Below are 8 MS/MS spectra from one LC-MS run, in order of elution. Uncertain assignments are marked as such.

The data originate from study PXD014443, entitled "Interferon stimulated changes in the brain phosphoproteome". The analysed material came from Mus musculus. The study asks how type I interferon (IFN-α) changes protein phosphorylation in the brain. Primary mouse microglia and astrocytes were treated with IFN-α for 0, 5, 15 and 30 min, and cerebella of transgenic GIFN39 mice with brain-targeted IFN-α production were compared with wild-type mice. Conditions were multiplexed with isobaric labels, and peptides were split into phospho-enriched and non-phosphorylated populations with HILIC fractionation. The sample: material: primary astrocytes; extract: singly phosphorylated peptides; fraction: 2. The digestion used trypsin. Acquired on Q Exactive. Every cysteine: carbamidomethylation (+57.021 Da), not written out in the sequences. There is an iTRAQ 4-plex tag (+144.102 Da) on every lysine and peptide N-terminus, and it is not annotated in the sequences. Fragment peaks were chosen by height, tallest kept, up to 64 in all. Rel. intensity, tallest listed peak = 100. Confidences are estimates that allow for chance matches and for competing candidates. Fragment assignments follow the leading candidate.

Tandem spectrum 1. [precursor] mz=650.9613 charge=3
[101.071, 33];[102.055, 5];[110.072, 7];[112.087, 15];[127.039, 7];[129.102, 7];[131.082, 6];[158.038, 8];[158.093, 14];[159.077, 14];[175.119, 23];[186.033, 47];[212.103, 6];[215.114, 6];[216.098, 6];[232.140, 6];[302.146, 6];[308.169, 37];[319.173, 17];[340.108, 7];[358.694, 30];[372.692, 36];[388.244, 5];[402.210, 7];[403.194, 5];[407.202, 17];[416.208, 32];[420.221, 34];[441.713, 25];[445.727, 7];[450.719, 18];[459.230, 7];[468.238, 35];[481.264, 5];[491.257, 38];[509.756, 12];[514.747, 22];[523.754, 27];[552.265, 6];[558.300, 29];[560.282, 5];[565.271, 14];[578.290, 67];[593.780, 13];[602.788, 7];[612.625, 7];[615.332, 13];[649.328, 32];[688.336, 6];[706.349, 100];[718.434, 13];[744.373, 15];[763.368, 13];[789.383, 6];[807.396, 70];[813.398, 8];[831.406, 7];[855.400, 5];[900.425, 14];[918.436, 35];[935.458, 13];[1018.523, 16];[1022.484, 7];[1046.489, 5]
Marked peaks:
ion	m/z
imm Q	101.071
imm E	102.055
imm R-NH3	112.087
int. TG-CO	131.082
y1-NH3	158.093
int. TG	159.077
y1	175.119
y2-NH3	215.114
int. SQ	216.098
b1	232.140
y3-NH3	302.146
b5-H3PO4(2+)	308.169
y3	319.173
b6-H3PO4(2+)	372.692
b2	388.244
y4-H2O	402.210
y4-NH3	403.194
b7-H3PO4(2+)	416.208
y4	420.221
y10-H2O(2+)	459.230
y5	491.257
b9-H3PO4(2+)	523.754
y6-H2O	560.282
y6	578.290
b11-H3PO4(2+)	602.788
b5-H3PO4	615.332
y7	649.328
y8-H2O	688.336
y8	706.349
b6-H3PO4	744.373
y9-H2O	789.383
y9	807.396
b7-H3PO4	831.406
b8-H3PO4	918.436
y10	935.458
y11	1022.484
b9-H3PO4	1046.489
Interpretation: SRTGS[+79.9663]ESSQTGASATSGR
Conf.: good
Alternative assignments: SRT[+79.9663]GSESSQTGASATSGR, speculative
Modifications: phosphorylation on S5
Formula: C68[13C]3H124N26[15N]O35P
Calculated monoisotopic mass: 1949.8562 Da
Matched intensity: 66%
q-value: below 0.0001
Protein: Eukaryotic translation initiation factor 4B (Eif4b, Q8BGD9)

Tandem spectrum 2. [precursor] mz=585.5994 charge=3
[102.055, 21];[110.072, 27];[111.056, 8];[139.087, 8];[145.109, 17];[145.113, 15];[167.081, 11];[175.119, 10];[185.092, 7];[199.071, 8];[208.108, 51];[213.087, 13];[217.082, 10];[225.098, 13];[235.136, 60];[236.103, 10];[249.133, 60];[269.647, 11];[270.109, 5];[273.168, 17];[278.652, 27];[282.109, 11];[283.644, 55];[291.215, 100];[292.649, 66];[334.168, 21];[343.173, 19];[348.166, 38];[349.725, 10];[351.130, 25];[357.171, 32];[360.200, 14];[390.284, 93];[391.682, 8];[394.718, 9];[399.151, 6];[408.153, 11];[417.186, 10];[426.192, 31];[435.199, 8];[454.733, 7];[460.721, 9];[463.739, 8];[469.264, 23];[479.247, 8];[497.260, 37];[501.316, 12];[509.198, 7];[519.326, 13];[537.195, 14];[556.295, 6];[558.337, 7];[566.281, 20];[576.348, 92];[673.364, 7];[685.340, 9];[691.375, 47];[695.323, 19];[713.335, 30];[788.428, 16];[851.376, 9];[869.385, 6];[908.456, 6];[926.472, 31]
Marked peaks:
ion	m/z
imm E	102.055
imm H	110.072
whole tag	145.109
int. SP-H2O	167.081
int. SP	185.092
int. SE-H2O	199.071
int. PD	213.087
int. SE	217.082
int. SH	225.098
b3(2+)	249.133
int. PDG	270.109
b1	273.168
b4-H2O(2+)	283.644
y1	291.215
b4(2+)	292.649
b2-NH3	343.173
b5-H2O(2+)	348.166
b5(2+)	357.171
b2	360.200
y2	390.284
b6-H3PO4(2+)	391.682
y6(2+)	394.718
int. PDGE	399.151
b7-H3PO4(2+)	435.199
a3	469.264
b3-H2O	479.247
b3	497.260
y3-H2O	501.316
y3	519.326
y4-H2O	558.337
b4-H2O	566.281
y4	576.348
y5-H2O	673.364
a5	685.340
y5	691.375
b5-H2O	695.323
b5	713.335
y6	788.428
b7-H3PO4	869.385
Interpretation: QSHSES[+79.9663]SPDGEVK
Conf.: tentative
Alternative assignments: QSHSESS[+79.9663]PDGEVK, speculative; QSHS[+79.9663]ESSPDGEVK, speculative
Protein: Serine/arginine repetitive matrix protein 2 (Srrm2, Q8BTI8)

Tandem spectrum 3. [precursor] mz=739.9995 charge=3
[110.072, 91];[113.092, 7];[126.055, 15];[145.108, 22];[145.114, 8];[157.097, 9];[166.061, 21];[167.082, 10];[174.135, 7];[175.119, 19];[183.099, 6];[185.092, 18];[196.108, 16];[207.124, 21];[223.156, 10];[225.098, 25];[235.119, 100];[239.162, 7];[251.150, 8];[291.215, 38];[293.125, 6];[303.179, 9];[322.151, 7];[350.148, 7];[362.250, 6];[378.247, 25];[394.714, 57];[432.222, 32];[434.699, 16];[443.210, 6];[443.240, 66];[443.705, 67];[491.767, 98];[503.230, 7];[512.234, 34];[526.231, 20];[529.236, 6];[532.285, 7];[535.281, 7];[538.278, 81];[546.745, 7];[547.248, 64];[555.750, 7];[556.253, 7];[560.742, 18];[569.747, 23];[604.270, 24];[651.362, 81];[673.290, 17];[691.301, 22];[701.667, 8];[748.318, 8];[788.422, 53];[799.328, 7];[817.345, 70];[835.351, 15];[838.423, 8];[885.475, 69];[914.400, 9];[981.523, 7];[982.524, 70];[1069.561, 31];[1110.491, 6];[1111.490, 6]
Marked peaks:
ion	m/z
imm H	110.072
whole tag	145.108
int. SP-CO	157.097
int. SP-H2O	167.082
a1	174.135
int. SP	185.092
int. PH-CO	207.124
int. HL-CO	223.156
int. HS	225.098
int. PH	235.119
int. HL	251.150
y1	291.215
b2	303.179
int. PHS	322.151
y2	378.247
y5(2+)	394.714
b3	432.222
y6(2+)	443.240
y7(2+)	491.767
b10-H3PO4(2+)	526.231
b4-H2O	529.236
y8(2+)	535.281
y3	538.278
b4	547.248
b11-H3PO4(2+)	569.747
b5	604.270
y4	651.362
b6-H2O	673.290
b6	691.301
b7	748.318
y5	788.422
b8-H3PO4	817.345
y6	885.475
b9-H3PO4	914.400
y7	982.524
y8	1069.561
Interpretation: GTEDGSGS[+79.9663]PHSPPHLCSK
Conf.: firm
Alternative assignments: n/a
Modifications: phosphorylation on S8
Formula: C83[13C]6H141N26[15N]2O34PS
Calculated monoisotopic mass: 2216.9765 Da
Matched intensity: 79%
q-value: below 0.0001
Protein: Serine/threonine-protein kinase WNK1 (Wnk1, P83741)

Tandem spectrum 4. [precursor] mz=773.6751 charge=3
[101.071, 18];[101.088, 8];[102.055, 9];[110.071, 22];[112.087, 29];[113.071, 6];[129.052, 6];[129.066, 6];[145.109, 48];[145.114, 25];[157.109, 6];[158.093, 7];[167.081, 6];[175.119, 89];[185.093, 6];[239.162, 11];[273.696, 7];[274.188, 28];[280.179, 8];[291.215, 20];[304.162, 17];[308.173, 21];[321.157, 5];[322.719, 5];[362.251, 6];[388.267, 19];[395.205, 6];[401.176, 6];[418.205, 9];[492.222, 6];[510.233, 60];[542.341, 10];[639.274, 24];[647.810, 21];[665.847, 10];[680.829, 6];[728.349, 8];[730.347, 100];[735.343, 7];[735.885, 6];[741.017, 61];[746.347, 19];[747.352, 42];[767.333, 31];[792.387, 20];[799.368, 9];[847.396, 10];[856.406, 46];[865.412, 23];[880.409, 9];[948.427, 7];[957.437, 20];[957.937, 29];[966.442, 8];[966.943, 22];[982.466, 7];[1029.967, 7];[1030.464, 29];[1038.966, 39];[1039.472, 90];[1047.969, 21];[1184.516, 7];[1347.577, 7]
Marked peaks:
ion	m/z
imm Q	101.071
imm E	102.055
imm R-NH3	112.087
whole tag	145.109
y1-H2O	157.109
y1-NH3	158.093
int. PS-H2O	167.081
y1	175.119
int. PS	185.093
a1	280.179
y2	304.162
b1	308.173
b2	395.205
y3-NH3	401.176
y3	418.205
b3-H2O	492.222
b3	510.233
b4	639.274
b10(2+)	647.810
y6	730.347
parent-H3PO4(3+)	741.017
b12-H3PO4(2+)	746.347
b5	767.333
y7-H3PO4	799.368
y15-H3PO4(2+)	856.406
y17-H3PO4(2+)	957.437
y17-H3PO4(2+) iso1	957.937
Interpretation: YSDEQLNSGRQS[+79.9663]PSQNER
Conf.: firm
Alternative assignments: n/a
Modifications: phosphorylation on S12
Formula: C87[13C]3H144N30[15N]O39P
Calculated monoisotopic mass: 2318.0046 Da
Matched intensity: 56%
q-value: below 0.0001
Protein: Adenomatous polyposis coli protein (Apc, Q61315)

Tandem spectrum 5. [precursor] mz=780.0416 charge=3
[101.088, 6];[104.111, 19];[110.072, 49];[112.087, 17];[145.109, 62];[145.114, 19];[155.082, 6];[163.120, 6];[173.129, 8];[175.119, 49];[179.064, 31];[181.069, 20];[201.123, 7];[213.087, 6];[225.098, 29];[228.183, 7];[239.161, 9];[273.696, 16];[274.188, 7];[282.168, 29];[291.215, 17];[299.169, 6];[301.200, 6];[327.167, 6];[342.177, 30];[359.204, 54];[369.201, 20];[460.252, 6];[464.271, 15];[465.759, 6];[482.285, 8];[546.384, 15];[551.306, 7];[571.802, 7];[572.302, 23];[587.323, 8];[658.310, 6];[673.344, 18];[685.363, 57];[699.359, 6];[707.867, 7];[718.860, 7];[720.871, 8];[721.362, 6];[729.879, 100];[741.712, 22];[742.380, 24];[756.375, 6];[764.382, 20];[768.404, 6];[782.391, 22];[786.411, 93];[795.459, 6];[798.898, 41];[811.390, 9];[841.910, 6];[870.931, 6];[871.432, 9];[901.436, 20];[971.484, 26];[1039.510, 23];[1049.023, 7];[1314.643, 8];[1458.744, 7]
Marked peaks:
ion	m/z
imm H	110.072
imm R-NH3	112.087
whole tag	145.109
int. PG	155.082
int. SL-CO	173.129
y1	175.119
int. SL	201.123
b1	282.168
int. TPQ	327.167
y3-NH3	342.177
y3	359.204
b2	369.201
y4	460.252
b3-H2O	464.271
b3	482.285
b4-H2O	551.306
y9(2+)	587.323
int. PGMKD	673.344
y6	685.363
y12-H2O(2+)	720.871
y12-NH3(2+)	721.362
y12(2+)	729.879
y7-H2O	768.404
b7-H3PO4	782.391
y7	786.411
y8	901.436
y12	1458.744
Interpretation: HSLSGSS[+79.9663]PGMKDTPQTPSR
Conf.: fair
Alternative assignments: HSLS[+79.9663]GSSPGMKDTPQTPSR, speculative; HSLSGS[+79.9663]SPGMKDTPQTPSR, speculative
Protein: Serine/arginine repetitive matrix protein 2 (Srrm2, Q8BTI8)

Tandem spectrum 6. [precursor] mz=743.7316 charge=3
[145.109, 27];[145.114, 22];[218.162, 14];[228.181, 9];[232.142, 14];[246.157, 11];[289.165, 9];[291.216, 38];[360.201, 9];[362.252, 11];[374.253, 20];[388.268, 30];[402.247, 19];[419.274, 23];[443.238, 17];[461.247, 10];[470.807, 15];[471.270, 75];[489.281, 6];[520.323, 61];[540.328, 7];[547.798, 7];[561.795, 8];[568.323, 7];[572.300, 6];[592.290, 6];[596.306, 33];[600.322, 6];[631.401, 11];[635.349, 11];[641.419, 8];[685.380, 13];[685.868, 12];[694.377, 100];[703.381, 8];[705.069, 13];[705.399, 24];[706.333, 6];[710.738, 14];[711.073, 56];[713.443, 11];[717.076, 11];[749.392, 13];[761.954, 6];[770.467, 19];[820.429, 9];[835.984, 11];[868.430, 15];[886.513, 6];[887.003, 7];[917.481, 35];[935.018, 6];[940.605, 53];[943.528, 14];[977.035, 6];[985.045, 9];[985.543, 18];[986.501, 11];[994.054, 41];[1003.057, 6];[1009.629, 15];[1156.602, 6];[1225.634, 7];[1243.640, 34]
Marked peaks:
ion	m/z
whole tag	145.109
a1	218.162
b1	246.157
y1	291.216
b2	360.201
y2	388.268
b3-H2O	443.238
b3	461.247
y7(2+)	470.807
b8(2+)	561.795
b4	592.290
b9-H3PO4(2+)	596.306
y4	631.401
y9-H3PO4(2+)	641.419
b5	706.333
parent-H3PO4(3+)	711.073
y11-H3PO4(2+)	713.443
y12-H3PO4(2+)	770.467
y13-H3PO4(2+)	835.984
y14-H3PO4(2+)	886.513
y7	940.605
y15-H3PO4(2+)	943.528
y8-H3PO4	1009.629
Interpretation: TNTMNGSKS[+79.9663]PVISRPK
Conf.: firm
Alternative assignments: n/a
Modifications: phosphorylation on S9
Formula: C83[13C]9H162N26[15N]3O30PS
Calculated monoisotopic mass: 2228.1714 Da
Matched intensity: 37%
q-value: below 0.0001
Protein: Protein enabled homolog (Enah, Q03173)

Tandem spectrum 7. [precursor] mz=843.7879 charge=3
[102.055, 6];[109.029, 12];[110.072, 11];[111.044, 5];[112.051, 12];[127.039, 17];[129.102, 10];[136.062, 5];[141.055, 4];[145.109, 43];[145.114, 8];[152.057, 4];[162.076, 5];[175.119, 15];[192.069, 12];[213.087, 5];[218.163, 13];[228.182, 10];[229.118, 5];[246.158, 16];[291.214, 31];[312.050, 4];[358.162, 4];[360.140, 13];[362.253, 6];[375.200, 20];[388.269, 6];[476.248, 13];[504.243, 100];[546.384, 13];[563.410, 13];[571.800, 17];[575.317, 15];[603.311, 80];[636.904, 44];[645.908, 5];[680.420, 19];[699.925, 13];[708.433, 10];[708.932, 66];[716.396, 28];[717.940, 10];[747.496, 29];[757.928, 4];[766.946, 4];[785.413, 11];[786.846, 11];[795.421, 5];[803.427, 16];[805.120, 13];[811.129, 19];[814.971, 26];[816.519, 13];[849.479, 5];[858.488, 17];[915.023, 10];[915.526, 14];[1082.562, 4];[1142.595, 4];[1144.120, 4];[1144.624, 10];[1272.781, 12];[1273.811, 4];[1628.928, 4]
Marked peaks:
ion	m/z
imm E	102.055
whole tag	145.109
int. PD	213.087
a1	218.163
int. EV	229.118
b1	246.158
y1	291.214
int. EEV	358.162
b2	375.200
a3	476.248
b3	504.243
y2-NH3	546.384
y2	563.410
a4	575.317
b4	603.311
y8-H3PO4(2+)	636.904
y9-H3PO4(2+)	680.420
y10-H3PO4(2+)	708.932
b5	716.396
y4	747.496
b6-H2O	785.413
b6	803.427
parent-H3PO4(3+)	811.129
y12-H3PO4(2+)	814.971
y5-H3PO4	816.519
y13-H3PO4(2+)	858.488
y14-H3PO4(2+)	915.023
y14-H3PO4(2+) iso1	915.526
y17(2+)	1142.595
y12-H3PO4	1628.928
Interpretation: TEEVLSPDGSPSKS[+79.9663]PSKK
Conf.: fair
Alternative assignments: TEEVLSPDGS[+79.9663]PSKSPSKK, speculative
Protein: Gamma-adducin (Add3, Q9QYB5)

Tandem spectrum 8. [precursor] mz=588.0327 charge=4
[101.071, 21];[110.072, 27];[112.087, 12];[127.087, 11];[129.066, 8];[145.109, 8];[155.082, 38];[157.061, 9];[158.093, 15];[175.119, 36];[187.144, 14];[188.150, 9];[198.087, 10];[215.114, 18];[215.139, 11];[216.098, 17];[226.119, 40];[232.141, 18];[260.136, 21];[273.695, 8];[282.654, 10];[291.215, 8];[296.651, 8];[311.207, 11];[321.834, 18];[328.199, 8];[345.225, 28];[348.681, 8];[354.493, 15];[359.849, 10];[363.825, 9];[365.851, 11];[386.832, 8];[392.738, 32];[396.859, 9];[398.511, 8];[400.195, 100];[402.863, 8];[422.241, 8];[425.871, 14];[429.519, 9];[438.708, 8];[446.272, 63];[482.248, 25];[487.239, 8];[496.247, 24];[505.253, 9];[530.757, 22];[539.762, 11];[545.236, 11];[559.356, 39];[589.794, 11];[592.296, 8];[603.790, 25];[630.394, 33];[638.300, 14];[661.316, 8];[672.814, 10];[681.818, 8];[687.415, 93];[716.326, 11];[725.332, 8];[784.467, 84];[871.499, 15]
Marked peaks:
ion	m/z
imm Q	101.071
imm H	110.072
imm R-NH3	112.087
int. PG-CO	127.087
int. GA	129.066
whole tag	145.109
int. PG	155.082
y1-NH3	158.093
y1	175.119
int. LT-CO	187.144
int. SQ-H2O	198.087
y2-NH3	215.114
int. LT	215.139
int. SQ	216.098
int. PGA	226.119
y2	232.141
b1	260.136
y3-NH3	328.199
y3	345.225
b9(3+)	363.825
y8(2+)	392.738
b3-H3PO4	400.195
y4	446.272
b9-H3PO4(2+)	496.247
b10-H3PO4(2+)	539.762
b9(2+)	545.236
y5	559.356
int. PGRGSH	592.296
b11-H3PO4(2+)	603.790
y6	630.394
y7	687.415
y8	784.467
y9	871.499
Interpretation: DAS[+79.9663]PGRGSHSQSSSPGALTLGR
Conf.: firm
Alternative assignments: n/a
Modifications: phosphorylation on S3
Formula: C89[13C]3H154N32[15N]O37P
Calculated monoisotopic mass: 2348.0992 Da
Matched intensity: 73%
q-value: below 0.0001
Protein: Synapsin-1 (Syn1, O88935)